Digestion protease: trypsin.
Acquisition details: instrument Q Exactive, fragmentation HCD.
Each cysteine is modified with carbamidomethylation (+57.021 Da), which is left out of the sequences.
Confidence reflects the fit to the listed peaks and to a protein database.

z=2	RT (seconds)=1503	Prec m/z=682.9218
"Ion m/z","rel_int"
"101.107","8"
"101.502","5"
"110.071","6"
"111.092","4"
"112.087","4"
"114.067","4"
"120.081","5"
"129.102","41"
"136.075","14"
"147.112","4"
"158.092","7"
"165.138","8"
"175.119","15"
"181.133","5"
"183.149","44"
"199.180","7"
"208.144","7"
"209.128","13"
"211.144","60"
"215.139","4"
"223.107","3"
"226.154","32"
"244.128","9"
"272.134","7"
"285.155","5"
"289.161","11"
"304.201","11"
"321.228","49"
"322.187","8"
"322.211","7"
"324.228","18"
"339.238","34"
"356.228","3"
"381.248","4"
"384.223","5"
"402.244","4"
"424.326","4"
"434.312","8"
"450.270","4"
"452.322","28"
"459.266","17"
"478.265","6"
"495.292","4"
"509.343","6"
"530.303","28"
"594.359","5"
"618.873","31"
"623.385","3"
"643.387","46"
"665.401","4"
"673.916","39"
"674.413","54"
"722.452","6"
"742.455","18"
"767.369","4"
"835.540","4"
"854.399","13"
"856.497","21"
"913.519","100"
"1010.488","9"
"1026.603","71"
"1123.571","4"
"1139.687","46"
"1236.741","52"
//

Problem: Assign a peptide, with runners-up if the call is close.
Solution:
1. KPLLGNVIAGLGGR (0.99)

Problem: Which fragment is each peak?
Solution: 101.107 a1, 112.087 immonium R-NH3, 158.092 y1-NH3, 175.119 y1, 183.149 int PL-CO, 208.144 b2-H2O, 209.128 b2-NH3, 211.144 int PL, 226.154 b2, 272.134 y3-NH3, 285.155 int LGN, 289.161 y3, 321.228 b3-H2O, 322.211 b3-NH3, 324.228 int PLL, 339.238 b3, 381.248 int PLLG, 384.223 int LGNV, 402.244 y4, 424.326 a4, 434.312 b4-H2O, 452.322 b4, 459.266 y5, 495.292 int PLLGN, 509.343 b5, 530.303 y6, 594.359 int PLLGNV, 618.873 y13 2+, 623.385 b6, 643.387 y7, 673.916 precursor-H2O 2+, 674.413 precursor-NH3 2+, 722.452 b7, 742.455 y8, 835.540 b8, 856.497 y9, 913.519 y10, 1026.603 y11, 1139.687 y12, 1236.741 y13

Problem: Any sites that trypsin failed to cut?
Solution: No.

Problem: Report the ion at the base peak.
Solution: m/z 913.519 represents y10, namely the last 10 residues (GNVIAGLGGR), charge 1+.